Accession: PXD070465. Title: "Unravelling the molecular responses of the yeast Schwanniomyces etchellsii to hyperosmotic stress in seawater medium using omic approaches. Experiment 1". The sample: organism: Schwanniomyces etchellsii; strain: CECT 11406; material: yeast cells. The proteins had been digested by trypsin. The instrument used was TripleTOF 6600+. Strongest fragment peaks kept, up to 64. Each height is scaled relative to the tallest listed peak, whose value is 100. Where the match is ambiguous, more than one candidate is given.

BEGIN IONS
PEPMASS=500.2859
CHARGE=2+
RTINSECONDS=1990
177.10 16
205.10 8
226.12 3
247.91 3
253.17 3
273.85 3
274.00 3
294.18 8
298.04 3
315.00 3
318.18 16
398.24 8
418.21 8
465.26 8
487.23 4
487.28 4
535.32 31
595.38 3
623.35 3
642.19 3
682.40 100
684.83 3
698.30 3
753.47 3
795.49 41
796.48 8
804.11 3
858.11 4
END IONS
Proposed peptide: GFLFIQFK (prob. 0.99)
Elemental formula: C52H74N10O10
Mass error: -1.7 ppm
Intensity explained: 75%
Cleavages seen: 4 of 7
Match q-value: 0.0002
Measured neutral mass: 998.557 Da
Residues the ladder does not order: G1-F2, I5-Q6, F7-K8
Fragment annotation:
y2: 294.18
y4: 535.32
y5: 682.40
y6: 795.49
y6(2+): 398.24
b2: 205.10
b3: 318.18
b4: 465.26
a2: 177.10